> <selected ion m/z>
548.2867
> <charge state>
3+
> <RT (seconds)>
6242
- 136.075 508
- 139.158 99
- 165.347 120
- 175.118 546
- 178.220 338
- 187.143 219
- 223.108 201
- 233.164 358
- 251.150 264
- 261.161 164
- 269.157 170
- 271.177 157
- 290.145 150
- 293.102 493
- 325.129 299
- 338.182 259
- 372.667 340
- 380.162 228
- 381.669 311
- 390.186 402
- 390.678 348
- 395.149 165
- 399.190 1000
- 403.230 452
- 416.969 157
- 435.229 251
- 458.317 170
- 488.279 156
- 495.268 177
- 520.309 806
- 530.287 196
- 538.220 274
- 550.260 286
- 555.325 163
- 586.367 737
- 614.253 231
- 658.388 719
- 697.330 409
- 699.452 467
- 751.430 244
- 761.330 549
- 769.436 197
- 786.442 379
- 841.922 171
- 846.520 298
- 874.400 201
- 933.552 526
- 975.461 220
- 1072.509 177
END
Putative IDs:
- DKLTPITIFM[Oxidation]EYR (0.99)
Chemical formula: C75H119N17O22S
Calculated mass: 1641.8436 Da
Error: -3.3 ppm
Share of listed intensity explained: 24%
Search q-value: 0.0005
Neutral mass: 1641.838 Da
Order not shown by the fragments: D1-I6, M10-E11
Peaks accounted for:
- 136.08: immonium Y
- 175.12: y1
- 269.16: b5-H2O^2+
- 338.18: y2
- 550.26: y4-CH4SO
- 614.25: y4
- 697.33: y5-CH4SO
- 751.43: b7-H2O
- 761.33: y5
- 769.44: b7
- 874.40: y6
- 975.46: y7

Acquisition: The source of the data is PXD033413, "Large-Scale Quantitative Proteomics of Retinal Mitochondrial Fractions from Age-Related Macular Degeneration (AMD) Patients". Sample organism: Homo sapiens. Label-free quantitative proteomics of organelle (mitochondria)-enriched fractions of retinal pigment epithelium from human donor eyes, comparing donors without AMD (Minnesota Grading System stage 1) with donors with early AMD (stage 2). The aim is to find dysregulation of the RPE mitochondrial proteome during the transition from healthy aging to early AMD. The enzyme used for digestion was trypsin. Which instrument? Orbitrap Fusion Lumos.